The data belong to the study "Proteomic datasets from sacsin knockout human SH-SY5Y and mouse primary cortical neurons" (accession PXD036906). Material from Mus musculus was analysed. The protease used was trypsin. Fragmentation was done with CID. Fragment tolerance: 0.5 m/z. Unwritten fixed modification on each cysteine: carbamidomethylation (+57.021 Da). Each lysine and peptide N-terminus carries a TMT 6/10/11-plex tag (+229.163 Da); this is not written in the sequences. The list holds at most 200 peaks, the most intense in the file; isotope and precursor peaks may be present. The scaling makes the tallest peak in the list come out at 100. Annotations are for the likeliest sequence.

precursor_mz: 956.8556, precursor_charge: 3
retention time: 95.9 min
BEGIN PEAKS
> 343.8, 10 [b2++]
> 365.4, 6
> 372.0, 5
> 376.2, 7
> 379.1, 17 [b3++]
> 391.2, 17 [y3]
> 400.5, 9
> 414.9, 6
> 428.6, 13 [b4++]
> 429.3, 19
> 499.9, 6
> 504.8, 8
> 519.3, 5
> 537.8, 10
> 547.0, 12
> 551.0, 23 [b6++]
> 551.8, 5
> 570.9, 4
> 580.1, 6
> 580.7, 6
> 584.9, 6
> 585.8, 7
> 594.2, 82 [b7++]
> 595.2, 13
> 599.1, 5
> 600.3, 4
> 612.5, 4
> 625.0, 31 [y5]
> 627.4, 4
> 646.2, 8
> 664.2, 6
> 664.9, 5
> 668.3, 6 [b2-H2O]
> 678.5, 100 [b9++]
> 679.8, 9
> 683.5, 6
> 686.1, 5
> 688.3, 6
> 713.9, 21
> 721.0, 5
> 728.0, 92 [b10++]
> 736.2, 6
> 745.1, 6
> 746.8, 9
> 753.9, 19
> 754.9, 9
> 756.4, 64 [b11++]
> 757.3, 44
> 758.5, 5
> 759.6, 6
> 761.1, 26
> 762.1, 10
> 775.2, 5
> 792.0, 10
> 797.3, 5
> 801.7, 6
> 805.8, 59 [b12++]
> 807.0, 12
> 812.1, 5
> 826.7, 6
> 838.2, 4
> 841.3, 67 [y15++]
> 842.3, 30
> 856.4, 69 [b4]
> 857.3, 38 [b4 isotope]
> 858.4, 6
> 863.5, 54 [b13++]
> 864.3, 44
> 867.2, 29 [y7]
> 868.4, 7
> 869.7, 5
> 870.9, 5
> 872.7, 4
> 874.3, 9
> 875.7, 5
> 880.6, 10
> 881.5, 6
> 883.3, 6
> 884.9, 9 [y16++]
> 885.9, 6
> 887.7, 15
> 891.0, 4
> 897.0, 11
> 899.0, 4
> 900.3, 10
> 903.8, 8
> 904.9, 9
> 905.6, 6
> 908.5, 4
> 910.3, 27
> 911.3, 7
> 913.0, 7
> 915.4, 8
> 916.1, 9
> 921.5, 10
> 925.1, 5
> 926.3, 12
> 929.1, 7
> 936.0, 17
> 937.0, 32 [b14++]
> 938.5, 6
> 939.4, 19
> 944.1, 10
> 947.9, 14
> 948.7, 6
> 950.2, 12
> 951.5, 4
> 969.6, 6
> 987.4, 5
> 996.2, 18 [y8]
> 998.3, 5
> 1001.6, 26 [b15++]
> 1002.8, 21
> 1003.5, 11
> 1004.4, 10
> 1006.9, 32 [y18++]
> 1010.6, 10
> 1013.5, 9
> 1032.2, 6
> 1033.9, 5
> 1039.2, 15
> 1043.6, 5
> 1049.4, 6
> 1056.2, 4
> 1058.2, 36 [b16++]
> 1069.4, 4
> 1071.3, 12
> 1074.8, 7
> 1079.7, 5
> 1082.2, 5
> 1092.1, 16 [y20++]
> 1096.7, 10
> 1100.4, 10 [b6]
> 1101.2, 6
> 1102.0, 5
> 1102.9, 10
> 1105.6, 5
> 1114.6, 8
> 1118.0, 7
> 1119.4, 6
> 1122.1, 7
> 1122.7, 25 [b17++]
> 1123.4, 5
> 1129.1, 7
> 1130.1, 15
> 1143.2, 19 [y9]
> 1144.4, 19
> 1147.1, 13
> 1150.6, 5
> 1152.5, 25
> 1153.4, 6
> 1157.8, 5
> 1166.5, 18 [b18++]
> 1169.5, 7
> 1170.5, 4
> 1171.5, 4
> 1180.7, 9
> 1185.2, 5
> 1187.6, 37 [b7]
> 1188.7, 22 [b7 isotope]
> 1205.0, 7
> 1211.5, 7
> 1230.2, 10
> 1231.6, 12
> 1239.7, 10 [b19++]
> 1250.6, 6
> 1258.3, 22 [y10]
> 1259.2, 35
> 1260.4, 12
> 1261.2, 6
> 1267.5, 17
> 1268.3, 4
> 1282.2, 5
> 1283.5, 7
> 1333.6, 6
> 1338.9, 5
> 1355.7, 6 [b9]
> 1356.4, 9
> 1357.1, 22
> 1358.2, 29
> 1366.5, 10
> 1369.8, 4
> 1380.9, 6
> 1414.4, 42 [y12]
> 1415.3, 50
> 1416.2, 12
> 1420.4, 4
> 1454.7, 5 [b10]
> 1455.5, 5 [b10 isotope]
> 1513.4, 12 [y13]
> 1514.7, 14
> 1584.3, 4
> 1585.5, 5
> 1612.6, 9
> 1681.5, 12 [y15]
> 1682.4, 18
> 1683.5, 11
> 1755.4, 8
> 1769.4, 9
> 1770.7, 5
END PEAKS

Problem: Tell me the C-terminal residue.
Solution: R, arginine.

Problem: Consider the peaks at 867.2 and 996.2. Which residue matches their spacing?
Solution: It works out to 129.0, which fits glutamate (E) (residue mass 129.0).

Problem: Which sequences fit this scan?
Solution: KVAVPFSPAVGVDFELESFSER (very high, 99%)

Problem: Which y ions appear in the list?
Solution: y3, y5, y7, y8, y9, y10, y12, y13, y15, y16, y18 and y20.

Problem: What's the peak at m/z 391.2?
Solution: Ion: y3. m/z: 391.2. Corresponds to the last 3 residues (SER), charge 1+.